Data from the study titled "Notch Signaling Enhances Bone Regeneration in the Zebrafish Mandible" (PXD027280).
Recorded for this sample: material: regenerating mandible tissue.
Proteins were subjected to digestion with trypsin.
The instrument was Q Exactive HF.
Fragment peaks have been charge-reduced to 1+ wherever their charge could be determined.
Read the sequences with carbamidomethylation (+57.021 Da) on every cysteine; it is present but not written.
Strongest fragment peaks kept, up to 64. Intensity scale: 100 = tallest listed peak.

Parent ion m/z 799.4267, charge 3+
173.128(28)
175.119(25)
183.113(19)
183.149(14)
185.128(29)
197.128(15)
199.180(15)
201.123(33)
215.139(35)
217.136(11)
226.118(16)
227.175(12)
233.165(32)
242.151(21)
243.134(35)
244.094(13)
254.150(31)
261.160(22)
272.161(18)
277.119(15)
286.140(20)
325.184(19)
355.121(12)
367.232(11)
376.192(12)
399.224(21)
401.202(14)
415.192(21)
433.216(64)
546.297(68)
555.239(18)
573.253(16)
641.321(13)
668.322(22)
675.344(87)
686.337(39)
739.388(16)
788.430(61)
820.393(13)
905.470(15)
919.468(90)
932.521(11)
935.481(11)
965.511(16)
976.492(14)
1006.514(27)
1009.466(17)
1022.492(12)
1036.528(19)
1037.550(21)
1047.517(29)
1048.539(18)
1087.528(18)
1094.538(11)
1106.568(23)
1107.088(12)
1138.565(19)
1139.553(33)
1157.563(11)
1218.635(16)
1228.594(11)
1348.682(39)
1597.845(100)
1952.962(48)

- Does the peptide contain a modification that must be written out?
  No.

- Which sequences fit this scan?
  IASIANLDHLTSLQMLELGSNR
Certainty: 99%
Alternative assignments: -

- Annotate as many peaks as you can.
  173.128 -> internal SI-CO, 175.119 -> y1, 183.113 -> internal SI-H2O, 185.128 -> b2, 197.128 -> internal LT-H2O, 201.123 -> internal SI, 215.139 -> internal LT, 242.151 -> internal LQ, 243.134 -> internal LE, 254.150 -> b3-H2O, 272.161 -> b3, 367.232 -> b4-H2O, 376.192 -> y3, 433.216 -> y4, 546.297 -> y5, 675.344 -> y6, 788.430 -> y7, 905.470 -> y16-NH3(2+), 919.468 -> y8, 935.481 -> b9, 1006.514 -> y18(2+), 1047.517 -> y9, 1106.568 -> y20(2+), 1218.635 -> b12-H2O, 1348.682 -> y12